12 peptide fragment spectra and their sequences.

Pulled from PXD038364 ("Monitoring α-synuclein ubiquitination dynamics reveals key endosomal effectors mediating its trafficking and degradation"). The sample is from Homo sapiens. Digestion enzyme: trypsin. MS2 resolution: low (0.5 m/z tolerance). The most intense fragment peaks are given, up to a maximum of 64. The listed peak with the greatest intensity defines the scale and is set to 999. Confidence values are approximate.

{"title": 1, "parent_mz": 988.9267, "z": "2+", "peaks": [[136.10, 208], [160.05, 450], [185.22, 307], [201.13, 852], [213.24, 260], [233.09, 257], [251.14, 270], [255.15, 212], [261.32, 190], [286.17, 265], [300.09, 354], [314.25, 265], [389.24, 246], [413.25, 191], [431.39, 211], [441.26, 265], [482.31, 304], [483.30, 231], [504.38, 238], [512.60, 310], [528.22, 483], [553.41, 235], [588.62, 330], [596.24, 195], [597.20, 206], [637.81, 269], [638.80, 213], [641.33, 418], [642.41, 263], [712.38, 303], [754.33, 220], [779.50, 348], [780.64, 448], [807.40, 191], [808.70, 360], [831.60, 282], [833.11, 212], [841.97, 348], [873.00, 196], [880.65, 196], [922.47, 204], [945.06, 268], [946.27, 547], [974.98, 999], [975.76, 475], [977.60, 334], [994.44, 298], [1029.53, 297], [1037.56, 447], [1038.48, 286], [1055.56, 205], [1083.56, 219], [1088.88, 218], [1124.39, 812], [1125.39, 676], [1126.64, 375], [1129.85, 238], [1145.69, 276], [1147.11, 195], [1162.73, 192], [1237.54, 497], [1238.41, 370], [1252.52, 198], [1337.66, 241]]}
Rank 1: EAVC[+125.0477]IVLSDDTC[+125.0477]SDEK, probability 0.90
Species: Homo sapiens
Ions assigned: 201.13 b2; 300.09 b3; 528.22 b4; 641.33 b5; 712.38 a6; 807.40 y6; 922.47 y7 or b8-H2O; 1037.56 b9-H2O or y8; 1055.56 b9; 1124.39 y9; 1125.39 y9 M+1; 1237.54 y10; 1238.41 y10 M+1

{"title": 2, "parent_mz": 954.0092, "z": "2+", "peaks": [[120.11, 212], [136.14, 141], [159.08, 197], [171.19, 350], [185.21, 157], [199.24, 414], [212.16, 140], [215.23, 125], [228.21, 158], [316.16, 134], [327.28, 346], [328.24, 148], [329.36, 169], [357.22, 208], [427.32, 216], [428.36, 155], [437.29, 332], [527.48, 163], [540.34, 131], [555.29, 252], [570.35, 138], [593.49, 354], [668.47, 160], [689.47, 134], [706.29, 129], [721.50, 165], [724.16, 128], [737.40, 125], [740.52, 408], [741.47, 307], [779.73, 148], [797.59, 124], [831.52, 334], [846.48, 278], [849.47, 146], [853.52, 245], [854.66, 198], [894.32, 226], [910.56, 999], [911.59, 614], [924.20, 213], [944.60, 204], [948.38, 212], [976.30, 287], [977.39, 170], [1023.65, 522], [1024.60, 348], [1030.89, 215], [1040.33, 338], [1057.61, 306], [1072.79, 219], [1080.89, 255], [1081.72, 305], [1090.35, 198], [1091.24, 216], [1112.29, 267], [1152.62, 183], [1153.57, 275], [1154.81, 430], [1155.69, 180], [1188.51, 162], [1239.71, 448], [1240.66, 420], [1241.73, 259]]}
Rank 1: VVQC[+125.0477]ISELGIFGVYVR, probability 0.90
Species: Homo sapiens
Ions assigned: 120.11 Imm-F; 136.14 Imm-Y; 171.19 a2; 199.24 b2; 327.28 b3; 437.29 y3; 555.29 b4; 593.49 y5; 668.47 b5; 737.40 b6-H2O; 740.52 y6; 853.52 y7; 910.56 y8; 911.59 y8 M+1; 1023.65 y9; 1024.60 y9 M+1; 1152.62 y10; 1239.71 y11; 1240.66 y11 M+1

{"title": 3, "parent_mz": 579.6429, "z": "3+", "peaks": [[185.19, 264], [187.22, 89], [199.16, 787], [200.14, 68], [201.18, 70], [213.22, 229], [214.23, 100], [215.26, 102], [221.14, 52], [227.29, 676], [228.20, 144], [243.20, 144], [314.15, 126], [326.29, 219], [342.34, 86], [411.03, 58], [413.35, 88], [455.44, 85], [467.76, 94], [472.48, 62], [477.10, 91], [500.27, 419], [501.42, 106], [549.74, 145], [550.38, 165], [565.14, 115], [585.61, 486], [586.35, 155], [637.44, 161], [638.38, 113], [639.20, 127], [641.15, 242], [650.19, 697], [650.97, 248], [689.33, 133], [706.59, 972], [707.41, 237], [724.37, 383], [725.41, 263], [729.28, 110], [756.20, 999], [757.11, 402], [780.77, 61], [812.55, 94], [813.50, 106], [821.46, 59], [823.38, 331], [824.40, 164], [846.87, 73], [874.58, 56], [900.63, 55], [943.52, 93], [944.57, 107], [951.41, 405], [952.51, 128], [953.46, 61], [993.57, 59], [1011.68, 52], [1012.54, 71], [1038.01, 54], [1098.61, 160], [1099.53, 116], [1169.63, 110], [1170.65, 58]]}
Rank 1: LLVLEAFQVSHPC[+125.0477]R, probability 0.90
Species: Homo sapiens
Ions assigned: 199.16 a2; 227.29 b2; 326.29 b3; 500.27 y3; 501.42 y3 M+1; 549.74 y8++; 585.61 y9++; 637.44 y4; 650.19 y10++; 706.59 y11++; 724.37 y5; 756.20 y12++; 812.55 y13++; 823.38 y6; 824.40 y6 M+1; 951.41 y7; 952.51 y7 M+1; 1098.61 y8; 1099.53 y8 M+1; 1169.63 y9; 1170.65 y9 M+1

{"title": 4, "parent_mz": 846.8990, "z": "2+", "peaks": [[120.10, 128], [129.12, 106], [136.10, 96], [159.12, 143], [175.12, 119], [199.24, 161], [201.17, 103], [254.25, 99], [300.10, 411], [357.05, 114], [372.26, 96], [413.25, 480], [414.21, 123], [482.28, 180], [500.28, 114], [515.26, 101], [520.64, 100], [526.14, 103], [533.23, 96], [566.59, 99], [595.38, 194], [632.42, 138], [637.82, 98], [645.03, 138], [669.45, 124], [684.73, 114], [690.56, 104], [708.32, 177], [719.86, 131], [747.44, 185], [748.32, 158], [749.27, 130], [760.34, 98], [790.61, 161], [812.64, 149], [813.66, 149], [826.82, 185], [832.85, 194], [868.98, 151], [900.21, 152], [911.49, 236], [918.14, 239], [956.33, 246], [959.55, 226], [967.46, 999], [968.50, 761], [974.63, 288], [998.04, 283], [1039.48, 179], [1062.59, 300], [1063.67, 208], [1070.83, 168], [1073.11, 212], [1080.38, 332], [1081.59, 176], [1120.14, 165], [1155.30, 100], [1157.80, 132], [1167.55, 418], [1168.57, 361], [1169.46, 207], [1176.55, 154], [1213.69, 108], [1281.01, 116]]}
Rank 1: AC[+125.0477]LISLGYDVENDR, probability 0.90
Species: Homo sapiens
Ions assigned: 136.10 Imm-Y; 175.12 y1; 300.10 b2; 413.25 b3; 414.21 b3 M+1; 515.26 y4-H2O; 533.23 y4; 595.38 b5-H2O; 632.42 y5; 708.32 b6-H2O; 747.44 y6; 967.46 y8; 968.50 y8 M+1; 1080.38 y9; 1167.55 y10; 1168.57 y10 M+1

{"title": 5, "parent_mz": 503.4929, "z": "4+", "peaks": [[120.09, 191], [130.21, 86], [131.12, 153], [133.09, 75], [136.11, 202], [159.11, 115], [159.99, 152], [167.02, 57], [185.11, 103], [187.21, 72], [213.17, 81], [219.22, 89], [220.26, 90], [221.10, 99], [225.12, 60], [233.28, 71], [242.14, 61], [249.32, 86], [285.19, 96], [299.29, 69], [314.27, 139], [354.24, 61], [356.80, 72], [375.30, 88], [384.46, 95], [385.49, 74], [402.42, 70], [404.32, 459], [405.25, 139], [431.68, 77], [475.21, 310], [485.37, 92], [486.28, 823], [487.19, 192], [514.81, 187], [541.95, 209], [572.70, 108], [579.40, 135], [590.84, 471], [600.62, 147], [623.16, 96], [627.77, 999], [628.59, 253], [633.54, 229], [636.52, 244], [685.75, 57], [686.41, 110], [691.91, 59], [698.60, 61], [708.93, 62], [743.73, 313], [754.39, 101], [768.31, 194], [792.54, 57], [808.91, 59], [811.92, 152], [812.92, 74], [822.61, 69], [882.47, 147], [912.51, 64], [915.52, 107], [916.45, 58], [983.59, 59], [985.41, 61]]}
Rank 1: LQFHDVAGDIFHQQC[+125.0477]K, probability 0.90
Species: Homo sapiens
Ions assigned: 120.09 Imm-F; 225.12 b2-NH3; 242.14 b2; 375.30 y2; 486.28 y3-NH3; 487.19 y3-NH3 M+1; 514.81 y7++; 541.95 y13+++; 572.70 y8++; 590.84 y14+++; 600.62 y9++; 633.54 y15+++; 636.52 y10++; 685.75 y11++; 743.73 y12++; 768.31 y5; 811.92 y13++; 915.52 y6; 916.45 y6 M+1; 983.59 b9

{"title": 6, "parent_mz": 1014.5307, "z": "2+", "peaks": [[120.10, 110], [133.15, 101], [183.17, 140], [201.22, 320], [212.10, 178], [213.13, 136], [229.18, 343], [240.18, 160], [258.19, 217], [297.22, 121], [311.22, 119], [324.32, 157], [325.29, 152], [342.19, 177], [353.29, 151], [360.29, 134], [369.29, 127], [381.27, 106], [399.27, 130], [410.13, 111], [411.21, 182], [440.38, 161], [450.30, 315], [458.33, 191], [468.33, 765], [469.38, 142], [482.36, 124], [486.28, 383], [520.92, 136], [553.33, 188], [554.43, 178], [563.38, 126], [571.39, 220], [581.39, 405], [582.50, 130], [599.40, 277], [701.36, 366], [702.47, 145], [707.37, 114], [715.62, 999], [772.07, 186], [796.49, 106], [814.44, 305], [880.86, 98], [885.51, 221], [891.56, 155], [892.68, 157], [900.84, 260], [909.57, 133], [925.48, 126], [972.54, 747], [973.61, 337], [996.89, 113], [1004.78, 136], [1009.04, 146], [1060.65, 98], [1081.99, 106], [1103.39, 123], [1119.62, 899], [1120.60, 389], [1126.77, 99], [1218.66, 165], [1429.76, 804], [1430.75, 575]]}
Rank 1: EVLGSLPNVFSALC[+125.0477]LNAR, probability 0.90
Species: Homo sapiens
Ions assigned: 120.10 Imm-F; 201.22 a2; 229.18 b2; 324.32 b3-H2O; 342.19 b3; 360.29 y3; 381.27 b4-H2O; 399.27 b4; 458.33 a5; 468.33 b5-H2O; 469.38 b5-H2O M+1; 486.28 b5; 571.39 a6; 581.39 b6-H2O; 582.50 b6-H2O M+1; 599.40 b6; 701.36 y5; 702.47 y5 M+1; 715.62 y12++; 772.07 y13++; 796.49 y6-H2O; 814.44 y6; 885.51 y7; 891.56 b9-H2O; 909.57 b9; 972.54 y8; 973.61 y8 M+1; 1119.62 y9; 1120.60 y9 M+1; 1218.66 y10; 1429.76 y12; 1430.75 y12 M+1

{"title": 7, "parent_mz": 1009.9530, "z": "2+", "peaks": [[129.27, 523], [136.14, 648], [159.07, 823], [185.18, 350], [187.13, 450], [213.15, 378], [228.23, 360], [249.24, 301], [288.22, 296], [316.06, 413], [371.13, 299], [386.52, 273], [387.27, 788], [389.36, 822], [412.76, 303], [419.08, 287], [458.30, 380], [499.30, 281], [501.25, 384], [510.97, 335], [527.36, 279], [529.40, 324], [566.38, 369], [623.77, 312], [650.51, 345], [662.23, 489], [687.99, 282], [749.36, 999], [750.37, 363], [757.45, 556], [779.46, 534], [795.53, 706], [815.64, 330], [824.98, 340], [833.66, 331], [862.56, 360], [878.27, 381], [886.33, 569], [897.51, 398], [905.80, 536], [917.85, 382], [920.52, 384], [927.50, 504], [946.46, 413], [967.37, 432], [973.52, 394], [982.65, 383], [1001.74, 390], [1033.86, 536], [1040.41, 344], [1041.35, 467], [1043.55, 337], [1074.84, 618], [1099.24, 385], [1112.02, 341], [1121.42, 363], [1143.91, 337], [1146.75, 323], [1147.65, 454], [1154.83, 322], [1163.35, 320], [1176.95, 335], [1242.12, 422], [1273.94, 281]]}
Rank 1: SC[+125.0477]AAAGTEC[+125.0477]LISGWGNTK, probability 0.90
Species: Sus scrofa
Ions assigned: 159.07 Imm-W; 288.22 a2; 316.06 b2; 387.27 b3; 419.08 y4; 458.30 b4; 662.23 y6; 749.36 y7; 750.37 y7 M+1; 862.56 y8

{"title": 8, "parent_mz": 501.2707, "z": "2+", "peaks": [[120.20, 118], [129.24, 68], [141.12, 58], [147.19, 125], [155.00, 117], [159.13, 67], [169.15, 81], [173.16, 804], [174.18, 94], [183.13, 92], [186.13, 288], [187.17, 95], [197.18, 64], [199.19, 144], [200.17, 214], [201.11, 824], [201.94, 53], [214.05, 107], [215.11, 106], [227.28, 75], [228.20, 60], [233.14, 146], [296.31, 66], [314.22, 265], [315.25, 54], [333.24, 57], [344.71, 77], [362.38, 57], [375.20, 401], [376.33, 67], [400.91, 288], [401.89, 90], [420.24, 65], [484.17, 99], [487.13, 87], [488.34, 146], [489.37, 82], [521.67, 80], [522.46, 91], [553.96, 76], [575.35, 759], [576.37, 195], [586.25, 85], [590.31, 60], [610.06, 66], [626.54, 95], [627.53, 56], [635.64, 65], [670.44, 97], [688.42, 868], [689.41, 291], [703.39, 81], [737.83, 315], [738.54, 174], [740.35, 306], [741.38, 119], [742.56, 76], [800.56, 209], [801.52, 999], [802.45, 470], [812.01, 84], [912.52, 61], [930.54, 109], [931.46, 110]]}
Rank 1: AEIISLC[+125.0477]K, probability 0.90
Species: Homo sapiens
Ions assigned: 129.24 y1-H2O; 147.19 y1; 173.16 a2; 183.13 b2-H2O; 201.11 b2; 296.31 b3-H2O; 314.22 b3; 344.71 y5++; 375.20 y2; 376.33 y2 M+1; 488.34 y3; 575.35 y4; 576.37 y4 M+1; 670.44 y5-H2O; 688.42 y5; 689.41 y5 M+1; 801.52 y6; 802.45 y6 M+1; 912.52 y7-H2O; 930.54 y7

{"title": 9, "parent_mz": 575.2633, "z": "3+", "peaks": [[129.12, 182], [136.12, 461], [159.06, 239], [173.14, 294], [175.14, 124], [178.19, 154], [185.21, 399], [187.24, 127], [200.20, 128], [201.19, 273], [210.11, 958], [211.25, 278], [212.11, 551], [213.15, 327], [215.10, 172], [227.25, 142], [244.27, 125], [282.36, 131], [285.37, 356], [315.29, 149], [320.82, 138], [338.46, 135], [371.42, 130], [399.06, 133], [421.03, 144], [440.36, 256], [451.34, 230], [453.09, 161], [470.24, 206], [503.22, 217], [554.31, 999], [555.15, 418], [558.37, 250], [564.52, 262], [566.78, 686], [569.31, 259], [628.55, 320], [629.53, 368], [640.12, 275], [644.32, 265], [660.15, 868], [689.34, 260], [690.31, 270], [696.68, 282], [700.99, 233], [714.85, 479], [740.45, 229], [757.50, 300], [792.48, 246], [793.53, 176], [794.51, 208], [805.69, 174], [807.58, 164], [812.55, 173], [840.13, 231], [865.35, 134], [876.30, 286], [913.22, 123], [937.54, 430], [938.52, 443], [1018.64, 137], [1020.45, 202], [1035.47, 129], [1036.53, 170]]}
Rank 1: HGKYM[+15.9949]AC[+125.0477]C[+125.0477]LLYR, probability 0.85
Ions assigned: 136.12 Imm-Y; 175.14 y1; 451.34 y3; 564.52 y4; 569.31 prec-H2O+++; 792.48 y5; 1020.45 y6

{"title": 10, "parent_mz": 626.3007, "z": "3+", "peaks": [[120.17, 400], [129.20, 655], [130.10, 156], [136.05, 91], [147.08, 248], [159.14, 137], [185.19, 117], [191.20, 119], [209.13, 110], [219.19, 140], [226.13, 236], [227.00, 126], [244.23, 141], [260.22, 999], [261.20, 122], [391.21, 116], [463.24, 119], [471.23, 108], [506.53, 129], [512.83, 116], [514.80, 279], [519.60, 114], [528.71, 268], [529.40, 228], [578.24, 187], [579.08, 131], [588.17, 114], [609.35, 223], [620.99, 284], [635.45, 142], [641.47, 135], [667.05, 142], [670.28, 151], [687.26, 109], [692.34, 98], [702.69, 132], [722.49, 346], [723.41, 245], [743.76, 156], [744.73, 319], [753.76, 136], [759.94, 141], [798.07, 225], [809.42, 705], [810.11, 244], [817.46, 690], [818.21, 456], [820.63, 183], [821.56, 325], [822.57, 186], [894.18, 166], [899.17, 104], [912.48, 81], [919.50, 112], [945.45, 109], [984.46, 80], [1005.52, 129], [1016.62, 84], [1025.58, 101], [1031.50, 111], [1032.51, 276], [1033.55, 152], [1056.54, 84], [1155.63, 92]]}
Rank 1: DKFNEC[+125.0477]GHVLYADIK, probability 0.90
Species: Homo sapiens
Ions assigned: 120.17 Imm-F; 129.20 y1-H2O; 136.05 Imm-Y; 147.08 y1; 226.13 b2-H2O; 244.23 b2; 260.22 y2; 391.21 b3; 528.71 b8++; 578.24 b9++; 588.17 y14+++; 609.35 y5; 687.26 y11++; 722.49 y6; 809.42 b13++; 817.46 y13++; 821.56 y7; 822.57 y7 M+1; 919.50 b7; 1056.54 b8; 1155.63 b9

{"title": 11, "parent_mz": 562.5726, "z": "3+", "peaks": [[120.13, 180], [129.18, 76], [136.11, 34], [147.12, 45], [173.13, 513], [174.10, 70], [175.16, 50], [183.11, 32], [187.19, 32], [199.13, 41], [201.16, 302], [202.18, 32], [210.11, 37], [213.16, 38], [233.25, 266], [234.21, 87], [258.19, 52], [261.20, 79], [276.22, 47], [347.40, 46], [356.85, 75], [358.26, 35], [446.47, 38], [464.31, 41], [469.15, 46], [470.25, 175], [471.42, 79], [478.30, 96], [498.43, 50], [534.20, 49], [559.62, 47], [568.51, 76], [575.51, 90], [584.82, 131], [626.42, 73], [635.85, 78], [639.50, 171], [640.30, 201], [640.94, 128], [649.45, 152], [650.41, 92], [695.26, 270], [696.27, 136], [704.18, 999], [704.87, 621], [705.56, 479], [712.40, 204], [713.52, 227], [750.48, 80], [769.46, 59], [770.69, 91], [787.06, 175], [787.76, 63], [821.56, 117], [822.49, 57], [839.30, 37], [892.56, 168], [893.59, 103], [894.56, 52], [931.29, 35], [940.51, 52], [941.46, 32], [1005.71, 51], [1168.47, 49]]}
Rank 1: LFQEC[+125.0477]C[+125.0477]PHSTDR, probability 0.90
Species: Homo sapiens
Ions assigned: 120.13 Imm-F; 233.25 a2; 261.20 b2; 356.85 y6++; 478.30 y4; 584.82 y8++; 639.50 b9-H2O++; 649.45 y9++; 695.26 y6-NH3; 696.27 y6-NH3 M+1; 704.18 y10-H2O++; 712.40 y6; 713.52 y10++; 787.06 y11++; 940.51 y7; 941.46 y7 M+1; 1168.47 y8

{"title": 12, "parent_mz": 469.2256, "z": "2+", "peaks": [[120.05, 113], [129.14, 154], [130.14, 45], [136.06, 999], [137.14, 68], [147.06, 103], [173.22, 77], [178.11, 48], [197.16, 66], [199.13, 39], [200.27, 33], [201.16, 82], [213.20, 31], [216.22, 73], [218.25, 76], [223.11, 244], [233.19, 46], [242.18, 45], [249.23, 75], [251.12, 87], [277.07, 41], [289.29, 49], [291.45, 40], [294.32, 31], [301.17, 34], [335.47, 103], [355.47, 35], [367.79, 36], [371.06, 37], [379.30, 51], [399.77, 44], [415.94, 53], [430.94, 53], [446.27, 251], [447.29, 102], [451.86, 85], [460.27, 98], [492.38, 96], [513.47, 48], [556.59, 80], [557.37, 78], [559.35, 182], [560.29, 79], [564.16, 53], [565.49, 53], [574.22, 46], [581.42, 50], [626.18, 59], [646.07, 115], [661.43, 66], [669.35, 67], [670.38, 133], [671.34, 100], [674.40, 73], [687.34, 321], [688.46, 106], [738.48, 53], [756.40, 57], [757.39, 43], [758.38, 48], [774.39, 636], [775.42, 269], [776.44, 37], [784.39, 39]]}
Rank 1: YSQIC[+125.0477]AK, probability 0.90
Ions assigned: 129.14 y1-H2O; 147.06 y1; 201.16 y2-NH3; 218.25 y2; 223.11 a2; 233.19 b2-H2O; 251.12 b2; 446.27 y3; 447.29 y3 M+1; 460.27 prec-H2O++; 492.38 b4; 559.35 y4; 560.29 y4 M+1; 669.35 y5-H2O; 670.38 y5-NH3; 687.34 y5; 688.46 y5 M+1; 756.40 y6-H2O; 774.39 y6; 775.42 y6 M+1